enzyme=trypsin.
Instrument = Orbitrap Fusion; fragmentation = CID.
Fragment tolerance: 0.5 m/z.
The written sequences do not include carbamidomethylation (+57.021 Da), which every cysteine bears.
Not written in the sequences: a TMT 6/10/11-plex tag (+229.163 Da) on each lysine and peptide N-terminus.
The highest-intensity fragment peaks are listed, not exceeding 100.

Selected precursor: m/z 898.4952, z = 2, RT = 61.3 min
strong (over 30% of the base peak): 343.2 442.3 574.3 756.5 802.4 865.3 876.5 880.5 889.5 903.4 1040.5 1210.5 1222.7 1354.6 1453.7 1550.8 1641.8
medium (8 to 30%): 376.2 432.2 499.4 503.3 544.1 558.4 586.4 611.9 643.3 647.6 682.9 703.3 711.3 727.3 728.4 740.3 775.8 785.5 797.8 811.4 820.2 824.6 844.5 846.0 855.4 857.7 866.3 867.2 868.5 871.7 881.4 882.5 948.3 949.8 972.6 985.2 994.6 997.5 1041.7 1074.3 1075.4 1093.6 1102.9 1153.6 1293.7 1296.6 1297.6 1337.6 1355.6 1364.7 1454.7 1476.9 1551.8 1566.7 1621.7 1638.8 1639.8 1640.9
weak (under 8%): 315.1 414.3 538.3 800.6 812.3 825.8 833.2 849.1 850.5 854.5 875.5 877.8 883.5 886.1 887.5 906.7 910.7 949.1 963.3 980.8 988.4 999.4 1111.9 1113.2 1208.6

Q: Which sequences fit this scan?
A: LVGSGLHTVEAAGEAR (high)

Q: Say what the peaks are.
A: a1 = 315.1, b1 = 343.2, a2 = 414.3, y4 = 432.2, b2 = 442.3, b3 = 499.4, y5 = 503.3, y6 = 574.3, b4 = 586.4, b5 = 643.3, y7 = 703.3, y15++ = 727.3, a6 = 728.4, b6 = 756.5, b14++ = 775.8, y8 = 802.4, b15++ = 811.4, b7-H2O = 875.5, prec-H2O++ = 889.5, y9 = 903.4, b8 = 994.6, y10 = 1040.5, b9 = 1093.6, y11 = 1153.6, y12 = 1210.5, b10 = 1222.7, b11 = 1293.7, y13 = 1297.6, y14-NH3 = 1337.6, y14 = 1354.6, y14 iso1 = 1355.6, b12 = 1364.7, y15 = 1453.7, y15 iso1 = 1454.7, b14 = 1550.8, b14 iso1 = 1551.8, b15 = 1621.7

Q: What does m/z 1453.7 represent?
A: m/z 1453.7, ion y15, the last 15 residues (VGSGLHTVEAAGEAR), charge 1+.

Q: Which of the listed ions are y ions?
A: y4, y5, y6, y7, y8, y9, y10, y11, y12, y13, y14 and y15.

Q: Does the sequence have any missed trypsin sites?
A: The peptide contains none.